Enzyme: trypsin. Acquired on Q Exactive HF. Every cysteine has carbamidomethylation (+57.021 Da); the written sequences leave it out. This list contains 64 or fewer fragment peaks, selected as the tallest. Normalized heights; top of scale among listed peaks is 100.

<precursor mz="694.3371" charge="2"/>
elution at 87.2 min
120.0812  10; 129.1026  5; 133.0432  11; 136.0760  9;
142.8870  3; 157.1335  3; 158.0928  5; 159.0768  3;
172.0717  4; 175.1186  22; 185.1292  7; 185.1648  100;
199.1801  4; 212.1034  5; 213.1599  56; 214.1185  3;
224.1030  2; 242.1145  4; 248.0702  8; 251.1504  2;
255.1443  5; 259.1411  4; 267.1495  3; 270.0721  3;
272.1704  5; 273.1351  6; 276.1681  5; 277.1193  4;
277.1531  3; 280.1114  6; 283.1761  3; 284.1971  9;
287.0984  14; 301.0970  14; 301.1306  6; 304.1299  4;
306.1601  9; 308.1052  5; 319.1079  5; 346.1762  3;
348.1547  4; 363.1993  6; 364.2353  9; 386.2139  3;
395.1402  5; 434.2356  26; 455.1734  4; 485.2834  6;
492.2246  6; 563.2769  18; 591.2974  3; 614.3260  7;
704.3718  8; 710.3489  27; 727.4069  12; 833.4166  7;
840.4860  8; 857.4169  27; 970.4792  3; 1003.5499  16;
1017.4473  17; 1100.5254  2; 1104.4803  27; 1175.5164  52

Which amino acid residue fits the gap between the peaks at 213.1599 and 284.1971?
The gap equals 71.0372 and corresponds to alanine (A), which has a residue mass of 71.0371.

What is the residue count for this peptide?
It contains 12 residues.

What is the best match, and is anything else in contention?
VIASCFFEASTR
Reliability: almost certain
Also possible: -

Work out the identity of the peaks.
120.0812: Imm-F, 133.0432: Imm-C(cam), 157.1335: internal IA-28, 158.0928: y1-17, 159.0768: internal AS, 175.1186: y1, 185.1292: internal IA, 185.1648: a2, 213.1599: b2, 248.0702: internal SC, 259.1411: y2-17, 276.1681: y2, 277.1193: internal FE, 280.1114: internal CF-28, 284.1971: b3, 301.0970: internal ASC-18, 308.1052: internal CF, 319.1079: internal ASC, 346.1762: y3-17, 348.1547: internal FEA, 363.1993: y3, 395.1402: internal SCF, 434.2356: y4, 455.1734: internal CFF, 563.2769: y5, 710.3489: y6, 857.4169: y7, 1017.4473: y8, 1104.4803: y9, 1175.5164: y10

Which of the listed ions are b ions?
b2 and b3.

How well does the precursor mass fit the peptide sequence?
theoretical_mz=694.3374; error=-0.4 ppm.

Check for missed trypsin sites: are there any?
Count: 0.